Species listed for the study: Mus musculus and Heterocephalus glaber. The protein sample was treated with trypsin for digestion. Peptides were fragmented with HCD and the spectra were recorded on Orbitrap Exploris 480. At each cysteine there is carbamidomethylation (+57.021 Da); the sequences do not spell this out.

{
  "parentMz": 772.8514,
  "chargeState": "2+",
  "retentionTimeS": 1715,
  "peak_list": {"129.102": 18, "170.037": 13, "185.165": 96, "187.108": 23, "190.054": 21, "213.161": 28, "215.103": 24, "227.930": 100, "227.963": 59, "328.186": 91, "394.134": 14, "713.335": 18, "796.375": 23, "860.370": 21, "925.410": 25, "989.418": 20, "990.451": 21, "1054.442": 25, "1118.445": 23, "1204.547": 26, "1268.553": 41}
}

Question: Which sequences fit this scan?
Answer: LVDVEEM[+15.9949]NYM[+15.9949]AAK (prob. 99%)

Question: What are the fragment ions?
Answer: 185.165 = a2, 328.186 = b3, 1268.553 = y11-CH4SO, 213.161 = b2, 925.410 = y8-CH4SO, 215.103 = internal VD, 1118.445 = y9, 187.108 = internal VD-CO, 796.375 = y7-CH4SO, 860.370 = y7, 989.418 = y8, 713.335 = y6, 129.102 = y1-H2O

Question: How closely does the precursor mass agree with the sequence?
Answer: The m/z should be 772.8522 in theory, so the error is -1.0 ppm.

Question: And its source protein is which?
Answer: Long-chain-fatty-acid--CoA ligase (GW7_02717, G5BGG4, Heterocephalus glaber), residues 492 to 504; number of other genes with the same peptide: 1.

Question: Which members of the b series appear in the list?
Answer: b2 and b3.

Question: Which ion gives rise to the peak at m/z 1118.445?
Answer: The peak at m/z 1118.445 is y9: the last 9 residues (EEMNYMAAK), charge 1+.